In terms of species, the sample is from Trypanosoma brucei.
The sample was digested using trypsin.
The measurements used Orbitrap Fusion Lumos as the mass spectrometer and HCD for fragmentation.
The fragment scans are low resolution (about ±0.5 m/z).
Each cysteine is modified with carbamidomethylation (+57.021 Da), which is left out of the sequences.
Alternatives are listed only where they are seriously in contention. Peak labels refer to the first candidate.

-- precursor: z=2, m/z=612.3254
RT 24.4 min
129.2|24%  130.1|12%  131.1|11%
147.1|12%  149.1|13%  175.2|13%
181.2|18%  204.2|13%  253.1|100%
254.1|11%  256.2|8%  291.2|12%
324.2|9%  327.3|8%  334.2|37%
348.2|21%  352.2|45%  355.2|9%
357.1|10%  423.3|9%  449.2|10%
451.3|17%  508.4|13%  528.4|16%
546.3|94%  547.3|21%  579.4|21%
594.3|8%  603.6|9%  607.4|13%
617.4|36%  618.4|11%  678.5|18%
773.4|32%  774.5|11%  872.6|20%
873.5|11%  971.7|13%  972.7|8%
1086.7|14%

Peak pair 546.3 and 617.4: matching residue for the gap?
That is a gap of 71.1, so it matches alanine (A) (residue mass 71.0).

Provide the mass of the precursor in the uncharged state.
Result 1222.636 Da; calc: (m/z − 1.00728) × 2.

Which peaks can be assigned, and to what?
| m/z | ion |
|---|---|
| 147.1 | y1 |
| 204.2 | y2 |
| 291.2 | y3 |
| 348.2 | y4 |
| 449.2 | y5 |
| 546.3 | y6 |
| 617.4 | y7 |
| 773.4 | y9 |
| 872.6 | y10 |
| 971.7 | y11 |
| 1086.7 | y12 |
| 253.1 | b2 |
| 352.2 | b3 |
| 451.3 | b4 |
| 508.4 | b5 |
| 607.4 | b6 |
| 678.5 | b7 |
| 129.2 | y1-H2O |
| 528.4 | y6-H2O |
| 334.2 | b3-H2O |
| 324.2 | a3 |
| 423.3 | a4 |
| 603.6 | precursor-H2O(2+) |
| 547.3 | y6 13C |
| 618.4 | y7 13C |
| 774.5 | y9 13C |
| 873.5 | y10 13C |
| 972.7 | y11 13C |

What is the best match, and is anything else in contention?
HDVVGVAPTGSGK
Confidence in the match: 99%
Next best: none

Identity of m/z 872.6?
For m/z 872.6, the assignment is y10: the last 10 residues (VGVAPTGSGK), charge 1+.

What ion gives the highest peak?
The identity of the m/z 253.1 peak is b2: the first 2 residues (HD), charge 1+.